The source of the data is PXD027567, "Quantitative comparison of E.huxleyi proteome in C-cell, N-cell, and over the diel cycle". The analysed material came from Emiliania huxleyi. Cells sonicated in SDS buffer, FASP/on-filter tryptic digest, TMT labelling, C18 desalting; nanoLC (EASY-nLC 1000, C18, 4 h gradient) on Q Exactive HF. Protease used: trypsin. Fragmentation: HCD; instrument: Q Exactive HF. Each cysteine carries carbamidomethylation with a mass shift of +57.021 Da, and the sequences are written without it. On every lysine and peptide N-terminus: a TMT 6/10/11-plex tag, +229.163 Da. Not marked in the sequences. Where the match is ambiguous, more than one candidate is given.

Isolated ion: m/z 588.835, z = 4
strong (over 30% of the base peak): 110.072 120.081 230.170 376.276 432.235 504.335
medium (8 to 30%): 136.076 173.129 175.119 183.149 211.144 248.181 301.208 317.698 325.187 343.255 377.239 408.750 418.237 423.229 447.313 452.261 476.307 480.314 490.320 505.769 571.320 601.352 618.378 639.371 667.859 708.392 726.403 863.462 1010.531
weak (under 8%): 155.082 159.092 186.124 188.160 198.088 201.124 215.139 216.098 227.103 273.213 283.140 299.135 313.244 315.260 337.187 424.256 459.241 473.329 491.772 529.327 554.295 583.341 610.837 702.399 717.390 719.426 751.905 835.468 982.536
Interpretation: FVYSHFPINVSITNGAK [99%]
Mods: only the fixed ones
Calculated mass: 2351.3043 Da
Matched intensity: 75%
Bond coverage: 15 of 16
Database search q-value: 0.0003
Observed mass: 2351.311 Da
Residues whose order the peaks leave open: S11-I12
Peaks accounted for: y1 (376.276), y2 (447.313), y3 (504.335), y4 (618.378), y5 (719.426), b1 (377.239), b2 (476.307), b3 (639.371), b4 (726.403), b5 (863.462), b5(2+) (432.235), b6 (1010.531), b6(2+) (505.769), b7(2+) (554.295), b8(2+) (610.837), b9(2+) (667.859), b10(2+) (717.390), y4-NH3 (601.352), y5-NH3 (702.399), b4-H2O (708.392), b5-H2O(2+) (423.229), b11-H2O(2+) (751.905), a5 (835.468), a6 (982.536), internal-SI-CO (173.129), internal-PI-CO (183.149), internal-TN-H2O (198.088), internal-SI (201.124), internal-PI (211.144), internal-IT (215.139), internal-TN (216.098), internal-PIN (325.187), internal-PINV (424.256), imm H (110.072), imm F (120.081), imm Y (136.076), whole tag (230.170)